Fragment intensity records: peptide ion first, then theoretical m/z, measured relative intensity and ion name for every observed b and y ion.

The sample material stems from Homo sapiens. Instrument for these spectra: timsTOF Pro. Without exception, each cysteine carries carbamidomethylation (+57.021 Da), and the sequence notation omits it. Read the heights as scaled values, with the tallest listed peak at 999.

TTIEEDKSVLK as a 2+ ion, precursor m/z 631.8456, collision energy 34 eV
(260.197,649) "y_2"
(445.229,130) "b_4"
(446.297,558) "y_4"
(574.392,661) "y_5"
(689.299,130) "b_6"
(689.419,675) "y_6"
(818.462,999) "y_7"
(904.426,726) "b_8"
(947.504,726) "y_8"
(1003.494,597) "b_9"
(1060.589,610) "y_9"
(1116.578,195) "b_10"

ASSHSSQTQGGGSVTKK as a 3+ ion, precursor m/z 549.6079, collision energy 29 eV
(275.208,349) "y_2"
(338.703,392) "y_7^2+"
(367.214,67) "y_8^2+"
(376.255,135) "y_3"
(383.167,343) "b_4"
(393.672,515) "b_8^2+"
(470.199,165) "b_5"
(475.324,208) "y_4"
(557.231,490) "b_6"
(562.356,147) "y_5"
(619.377,129) "y_6"
(632.828,208) "y_13^2+"
(676.399,147) "y_7"
(685.290,343) "b_7"
(733.420,999) "y_8"
(786.338,141) "b_8"
(788.390,460) "y_16^2+"
(861.479,165) "y_9"
(962.527,196) "y_10"
(1271.561,61) "b_14"

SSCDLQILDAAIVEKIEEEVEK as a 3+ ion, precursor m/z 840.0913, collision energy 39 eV
(335.102,427) "b_3"
(375.224,363) "y_3"
(450.129,999) "b_4"
(504.266,91) "y_4"
(563.213,627) "b_5"
(616.324,427) "y_10^2+"
(633.309,500) "y_5"
(672.866,409) "y_11^2+"
(691.272,191) "b_6"
(708.385,372) "y_12^2+"
(743.904,481) "y_13^2+"
(762.352,363) "y_6"
(801.417,100) "y_14^2+"
(804.356,336) "b_7"
(857.959,363) "y_15^2+"
(914.501,672) "y_16^2+"
(978.530,463) "y_17^2+"
(1035.073,790) "y_18^2+"
(1092.586,91) "y_19^2+"
(1172.601,627) "y_20^2+"
(1231.642,100) "y_10"
(1344.726,209) "y_11"

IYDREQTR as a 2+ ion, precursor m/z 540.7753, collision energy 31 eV
(277.155,999) "b_2"
(392.182,220) "b_3"
(404.225,677) "y_3"
(533.268,796) "y_4"
(548.283,863) "b_4"
(677.325,356) "b_5"
(689.369,169) "y_5"
(906.432,406) "b_7"

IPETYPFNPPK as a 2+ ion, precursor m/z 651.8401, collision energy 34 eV
(244.166,367) "y_2"
(341.218,152) "y_3"
(441.234,911) "b_4"
(455.261,696) "y_4"
(602.330,303) "y_5"
(604.298,480) "b_5"
(699.382,569) "y_6"
(848.419,999) "b_7"
(862.446,253) "y_7"
(963.493,632) "y_8"
(1092.536,569) "y_9"
(1189.589,164) "y_10"

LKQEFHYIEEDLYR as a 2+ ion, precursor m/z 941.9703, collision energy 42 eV
(370.245,749) "b_3"
(451.266,592) "y_3"
(499.287,605) "b_4"
(566.293,999) "y_4"
(646.356,605) "b_5"
(695.336,710) "y_5"
(937.463,131) "y_7"
(1100.526,986) "y_8"
(1237.585,131) "y_9"
(1384.653,539) "y_10"